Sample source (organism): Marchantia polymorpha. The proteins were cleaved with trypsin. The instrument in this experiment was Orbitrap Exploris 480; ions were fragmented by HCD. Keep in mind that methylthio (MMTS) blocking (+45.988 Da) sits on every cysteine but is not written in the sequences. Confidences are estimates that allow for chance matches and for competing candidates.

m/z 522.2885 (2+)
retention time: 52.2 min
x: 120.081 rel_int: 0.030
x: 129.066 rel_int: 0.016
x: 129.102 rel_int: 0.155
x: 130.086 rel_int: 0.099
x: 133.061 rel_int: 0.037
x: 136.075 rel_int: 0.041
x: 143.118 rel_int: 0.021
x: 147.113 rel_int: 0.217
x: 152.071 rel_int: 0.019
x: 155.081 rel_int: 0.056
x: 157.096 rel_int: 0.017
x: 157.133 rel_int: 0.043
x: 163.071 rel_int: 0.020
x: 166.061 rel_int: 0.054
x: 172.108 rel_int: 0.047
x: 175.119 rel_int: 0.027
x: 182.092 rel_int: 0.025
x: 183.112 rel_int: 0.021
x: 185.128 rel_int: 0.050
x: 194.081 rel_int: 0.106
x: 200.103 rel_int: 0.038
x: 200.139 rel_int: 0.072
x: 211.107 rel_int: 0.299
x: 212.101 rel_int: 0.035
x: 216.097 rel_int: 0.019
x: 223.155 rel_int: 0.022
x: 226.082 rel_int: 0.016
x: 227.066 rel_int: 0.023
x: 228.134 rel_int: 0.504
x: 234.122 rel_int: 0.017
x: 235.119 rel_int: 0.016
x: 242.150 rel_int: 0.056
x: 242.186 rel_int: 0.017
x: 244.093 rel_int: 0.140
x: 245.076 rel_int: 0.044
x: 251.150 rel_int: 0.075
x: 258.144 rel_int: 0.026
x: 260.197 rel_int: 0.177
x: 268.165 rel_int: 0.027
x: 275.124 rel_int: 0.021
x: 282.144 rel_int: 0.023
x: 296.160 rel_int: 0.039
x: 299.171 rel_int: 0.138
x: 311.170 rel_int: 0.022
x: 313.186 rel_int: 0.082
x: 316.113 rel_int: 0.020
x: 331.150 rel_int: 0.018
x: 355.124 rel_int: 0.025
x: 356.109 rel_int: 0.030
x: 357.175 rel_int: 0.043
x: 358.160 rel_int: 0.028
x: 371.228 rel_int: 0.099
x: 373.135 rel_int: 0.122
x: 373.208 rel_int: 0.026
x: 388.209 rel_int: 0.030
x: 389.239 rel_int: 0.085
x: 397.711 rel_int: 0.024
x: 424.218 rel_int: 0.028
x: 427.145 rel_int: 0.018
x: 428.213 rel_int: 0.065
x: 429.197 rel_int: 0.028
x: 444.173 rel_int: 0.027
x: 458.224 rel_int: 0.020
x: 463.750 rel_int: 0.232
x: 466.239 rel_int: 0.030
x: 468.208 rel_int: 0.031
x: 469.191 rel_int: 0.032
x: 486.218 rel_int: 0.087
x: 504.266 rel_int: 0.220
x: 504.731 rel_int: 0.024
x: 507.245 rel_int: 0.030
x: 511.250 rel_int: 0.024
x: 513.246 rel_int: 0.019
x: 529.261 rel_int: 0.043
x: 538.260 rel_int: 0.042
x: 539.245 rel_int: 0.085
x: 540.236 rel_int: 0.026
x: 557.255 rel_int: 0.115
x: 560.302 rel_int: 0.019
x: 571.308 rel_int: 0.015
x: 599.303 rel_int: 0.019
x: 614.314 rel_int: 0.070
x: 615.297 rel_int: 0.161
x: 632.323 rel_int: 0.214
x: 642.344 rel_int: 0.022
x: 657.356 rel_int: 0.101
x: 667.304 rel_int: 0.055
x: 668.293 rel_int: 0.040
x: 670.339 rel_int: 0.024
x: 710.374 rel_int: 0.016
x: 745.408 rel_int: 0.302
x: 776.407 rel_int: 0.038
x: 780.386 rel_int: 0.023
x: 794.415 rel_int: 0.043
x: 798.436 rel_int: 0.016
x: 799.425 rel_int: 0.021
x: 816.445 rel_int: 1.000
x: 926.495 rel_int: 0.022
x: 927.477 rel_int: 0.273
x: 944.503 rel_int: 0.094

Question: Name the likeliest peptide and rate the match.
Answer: VQALQDELK (prob. 99%)

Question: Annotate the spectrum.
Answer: 816.45 (y7), 228.13 (b2), 745.41 (y6), 211.11 (b2-NH3), 927.48 (y8-NH3), 463.75 (y8-H2O²⁺), 504.27 (y4), 147.11 (y1), 632.32 (y5), 260.20 (y2), 615.30 (y5-NH3), 129.10 (y1-H2O), 244.09 (int. QD), 299.17 (b3), 373.14 (int. QDE), 371.23 (y3-H2O), 130.09 (y1-NH3), 944.50 (y8), 486.22 (int. LQDE), 389.24 (y3), 313.19 (int. QAL), 200.14 (a2), 614.31 (y5-H2O), 428.21 (int. ALQD), 242.15 (int. LQ), 185.13 (int. AL), 172.11 (int. QA-CO), 245.08 (int. DE), 157.13 (int. AL-CO), 357.18 (int. LQD), 200.10 (int. QA), 358.16 (int. DEL), 373.21 (y6²⁺), 355.12 (int. QDE-H2O), 282.14 (b3-NH3), 227.07 (int. DE-H2O), 926.50 (y8-H2O), 799.43 (y7-NH3), 216.10 (int. QD-CO), 242.19 (y2-H2O), 798.44 (y7-H2O)

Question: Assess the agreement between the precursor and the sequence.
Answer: Compared with the calculated m/z (522.2902), the error amounts to -3.3 ppm.